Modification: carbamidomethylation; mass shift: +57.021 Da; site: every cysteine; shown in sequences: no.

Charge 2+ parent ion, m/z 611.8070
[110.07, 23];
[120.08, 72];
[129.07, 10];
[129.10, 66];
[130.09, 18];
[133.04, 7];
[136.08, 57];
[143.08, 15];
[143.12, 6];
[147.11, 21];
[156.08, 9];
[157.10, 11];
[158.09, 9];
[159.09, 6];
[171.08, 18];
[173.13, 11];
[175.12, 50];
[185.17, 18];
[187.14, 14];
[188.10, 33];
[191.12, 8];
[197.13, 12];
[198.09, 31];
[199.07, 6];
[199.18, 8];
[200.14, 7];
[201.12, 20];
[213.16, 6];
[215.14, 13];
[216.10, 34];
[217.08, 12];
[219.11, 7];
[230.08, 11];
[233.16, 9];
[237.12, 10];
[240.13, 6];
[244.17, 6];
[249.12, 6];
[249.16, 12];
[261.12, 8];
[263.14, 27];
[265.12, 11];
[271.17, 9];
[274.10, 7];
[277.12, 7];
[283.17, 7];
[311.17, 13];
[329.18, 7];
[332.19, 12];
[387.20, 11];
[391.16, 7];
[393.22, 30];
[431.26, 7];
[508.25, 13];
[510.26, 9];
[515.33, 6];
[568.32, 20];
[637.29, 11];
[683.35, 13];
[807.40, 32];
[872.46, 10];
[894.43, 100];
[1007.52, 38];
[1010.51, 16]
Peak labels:
175.12 → y1
393.22 → y3
508.25 → y4
637.29 → y5
807.40 → y7
894.43 → y8
1007.52 → y9
216.10 → b2
329.18 → b3
158.09 → y1-NH3
198.09 → b2-H2O
199.07 → b2-NH3
311.17 → b3-H2O
188.10 → a2
173.13 → int IS-CO
187.14 → int TI-CO
191.12 → int FA-CO
197.13 → int TI-H2O
201.12 → int IS
215.14 → int TI
219.11 → int FA
120.08 → immonium F
Top hit: NTISGLEDFAR
Reliability: 99%
Chemical formula: C52H83N15O19; Monoisotopic mass: 1221.5990 Da; Bond coverage: 7 of 10; Order taken from the database: N1-T2, G5-L6, F9-A10

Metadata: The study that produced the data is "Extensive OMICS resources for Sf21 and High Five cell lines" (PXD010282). The study's record names Spodoptera frugiperda and Trichoplusia ni. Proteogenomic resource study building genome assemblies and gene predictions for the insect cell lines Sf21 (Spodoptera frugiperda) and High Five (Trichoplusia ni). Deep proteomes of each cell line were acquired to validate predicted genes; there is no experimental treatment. Sample conditions: strain: Sf21; material: cells; extract: tryptic peptides, high pH reversed-phase prefractionated; method: MaxQuant Andromeda peak list, HCD FTMS. Protein digestion was performed with trypsin. Peaks come from MaxQuant's processed lists, in which most multiply charged fragments are given as 1+.